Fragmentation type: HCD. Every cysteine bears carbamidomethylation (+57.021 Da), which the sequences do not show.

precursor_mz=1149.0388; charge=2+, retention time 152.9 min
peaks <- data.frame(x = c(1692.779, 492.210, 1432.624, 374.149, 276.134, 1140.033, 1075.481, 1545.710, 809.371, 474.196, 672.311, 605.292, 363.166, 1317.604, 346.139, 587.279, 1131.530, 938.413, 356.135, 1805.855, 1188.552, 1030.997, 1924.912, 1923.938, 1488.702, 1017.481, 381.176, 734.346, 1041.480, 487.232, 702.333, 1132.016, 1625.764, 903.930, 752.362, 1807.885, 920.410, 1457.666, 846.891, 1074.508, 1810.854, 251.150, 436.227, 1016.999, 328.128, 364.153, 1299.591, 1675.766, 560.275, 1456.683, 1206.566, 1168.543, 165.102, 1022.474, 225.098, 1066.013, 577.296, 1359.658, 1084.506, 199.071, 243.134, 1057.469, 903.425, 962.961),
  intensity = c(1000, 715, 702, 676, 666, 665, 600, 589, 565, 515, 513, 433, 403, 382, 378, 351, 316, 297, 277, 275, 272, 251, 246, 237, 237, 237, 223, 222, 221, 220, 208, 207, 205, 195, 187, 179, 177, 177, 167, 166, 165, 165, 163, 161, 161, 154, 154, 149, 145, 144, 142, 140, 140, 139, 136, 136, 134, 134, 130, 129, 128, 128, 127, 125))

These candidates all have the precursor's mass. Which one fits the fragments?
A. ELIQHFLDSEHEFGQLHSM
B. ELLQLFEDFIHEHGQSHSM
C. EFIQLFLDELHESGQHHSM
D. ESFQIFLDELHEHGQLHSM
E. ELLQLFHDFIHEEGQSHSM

It's D: ESFQIFLDELHEHGQLHSM.

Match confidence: 99%
Ions assigned: 199.071 -> b2-H2O; 225.098 -> int. HS; 243.134 -> int. EL; 251.150 -> int. LH; 276.134 -> int. FQ; 346.139 -> b3-H2O; 356.135 -> y3-H2O; 363.166 -> int. SFQ; 364.153 -> b3; 374.149 -> y3; 436.227 -> int. HGQL; 474.196 -> b4-H2O; 487.232 -> y4; 492.210 -> b4; 577.296 -> a5; 587.279 -> b5-H2O; 605.292 -> b5; 672.311 -> y6; 734.346 -> b6-H2O; 752.362 -> b6; 809.371 -> y7; 846.891 -> y14²⁺; 903.425 -> y15²⁺; 903.930 -> y15²⁺ iso1; 920.410 -> y8-H2O; 938.413 -> y8; 1022.474 -> b17-NH3²⁺; 1030.997 -> b17²⁺; 1057.469 -> y9-H2O; 1074.508 -> b18²⁺; 1075.481 -> y9; 1084.506 -> y18²⁺; 1140.033 -> prec-H2O²⁺; 1188.552 -> y10; 1299.591 -> y11-H2O; 1317.604 -> y11; 1359.658 -> b11; 1432.624 -> y12; 1488.702 -> b12; 1545.710 -> y13; 1625.764 -> b13; 1675.766 -> y14-NH3; 1692.779 -> y14; 1805.855 -> y15; 1810.854 -> b15; 1923.938 -> b16